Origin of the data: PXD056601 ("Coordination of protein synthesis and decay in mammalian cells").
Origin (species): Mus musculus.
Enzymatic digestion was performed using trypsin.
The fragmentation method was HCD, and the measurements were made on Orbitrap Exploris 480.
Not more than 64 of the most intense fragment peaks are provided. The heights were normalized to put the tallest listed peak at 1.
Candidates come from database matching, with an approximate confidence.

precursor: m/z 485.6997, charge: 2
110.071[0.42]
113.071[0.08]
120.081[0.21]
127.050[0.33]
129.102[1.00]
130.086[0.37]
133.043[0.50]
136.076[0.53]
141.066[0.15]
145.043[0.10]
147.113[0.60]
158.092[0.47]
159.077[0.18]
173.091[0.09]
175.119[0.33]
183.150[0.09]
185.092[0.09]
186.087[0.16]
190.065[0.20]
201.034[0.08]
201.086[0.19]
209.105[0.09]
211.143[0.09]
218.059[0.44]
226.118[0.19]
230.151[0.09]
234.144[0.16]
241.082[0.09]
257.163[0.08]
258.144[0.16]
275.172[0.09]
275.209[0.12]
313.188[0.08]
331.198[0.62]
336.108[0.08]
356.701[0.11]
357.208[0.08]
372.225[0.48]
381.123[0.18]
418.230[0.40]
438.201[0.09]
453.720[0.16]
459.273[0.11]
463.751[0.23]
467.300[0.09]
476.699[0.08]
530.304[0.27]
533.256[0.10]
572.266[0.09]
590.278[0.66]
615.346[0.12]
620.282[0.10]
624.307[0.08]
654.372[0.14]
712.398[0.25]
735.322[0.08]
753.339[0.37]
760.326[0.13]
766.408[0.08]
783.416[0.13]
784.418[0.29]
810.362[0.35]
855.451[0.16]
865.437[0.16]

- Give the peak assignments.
  - y1 +K, 147.11
- y2 +S, 234.14
- y3 +P, 331.20
- y4 +S, 418.23
- y5 +D, 533.26
- y6 +G, 590.28
- y7 +Y, 753.34
- y8 +G, 810.36
- b2 +C[+57.0215]G, 218.06
- b3 +Y, 381.12
- y1-H2O, 129.10
- y1-NH3, 130.09
- y3-H2O, 313.19
- y6-H2O, 572.27
- a1, 133.04
- a2, 190.07
- precursor-H2O²⁺, 476.70
- int. SP, 185.09
- Y immonium, 136.08

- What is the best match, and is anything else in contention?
  C[+57.0215]GYGDSPSK - almost certain

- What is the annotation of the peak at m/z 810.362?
  The identity of the m/z 810.362 peak is y8: the last 8 residues (GYGDSPSK), charge 1+.